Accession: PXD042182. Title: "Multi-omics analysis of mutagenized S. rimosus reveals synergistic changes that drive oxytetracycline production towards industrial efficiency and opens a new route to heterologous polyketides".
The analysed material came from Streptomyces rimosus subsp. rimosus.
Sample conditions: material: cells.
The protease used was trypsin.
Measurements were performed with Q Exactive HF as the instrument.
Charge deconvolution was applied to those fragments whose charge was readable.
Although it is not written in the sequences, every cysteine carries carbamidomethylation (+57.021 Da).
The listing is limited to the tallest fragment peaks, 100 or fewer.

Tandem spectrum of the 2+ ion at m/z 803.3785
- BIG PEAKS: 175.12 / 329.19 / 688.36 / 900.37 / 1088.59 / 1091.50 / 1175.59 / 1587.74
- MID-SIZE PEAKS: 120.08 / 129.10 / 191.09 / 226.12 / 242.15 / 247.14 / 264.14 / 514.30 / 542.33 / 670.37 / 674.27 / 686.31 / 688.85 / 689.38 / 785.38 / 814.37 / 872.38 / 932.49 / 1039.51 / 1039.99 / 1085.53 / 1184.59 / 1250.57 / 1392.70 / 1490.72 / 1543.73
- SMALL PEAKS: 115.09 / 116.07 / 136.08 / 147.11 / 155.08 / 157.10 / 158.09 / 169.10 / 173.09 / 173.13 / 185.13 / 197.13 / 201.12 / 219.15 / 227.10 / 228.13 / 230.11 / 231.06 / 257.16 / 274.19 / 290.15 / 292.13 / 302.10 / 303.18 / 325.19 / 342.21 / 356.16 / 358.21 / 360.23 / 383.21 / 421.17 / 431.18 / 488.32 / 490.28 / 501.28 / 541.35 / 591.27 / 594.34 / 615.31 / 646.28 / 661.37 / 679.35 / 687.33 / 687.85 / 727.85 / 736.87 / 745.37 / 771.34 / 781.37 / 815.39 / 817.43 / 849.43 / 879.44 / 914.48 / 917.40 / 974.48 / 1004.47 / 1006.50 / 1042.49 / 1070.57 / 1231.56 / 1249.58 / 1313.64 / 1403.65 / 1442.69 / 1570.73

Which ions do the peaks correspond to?
m/z 175.12: y1 +R
m/z 274.19: y2 +V
m/z 488.32: y4 +IT
m/z 932.49: y7 +PEW[Dioxidation]
m/z 1088.59: y8 +R
m/z 1490.72: y12
m/z 231.06: b2 +DD
m/z 302.10: b3 +A
m/z 674.27: b6 +TDR
m/z 900.37: b8 +PE
m/z 158.09: y1-NH3
m/z 257.16: y2-NH3
m/z 358.21: y3-NH3
m/z 817.43: y6-H2O
m/z 914.48: y7-H2O
m/z 1070.57: y8-H2O
m/z 679.35: y11-H2O^2
m/z 736.87: y12-H2O^2
m/z 646.28: a6
m/z 872.38: a8
m/z 383.21: RPE internal

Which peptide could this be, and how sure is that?
DDATDRPEW[Dioxidation]ITVR (90%)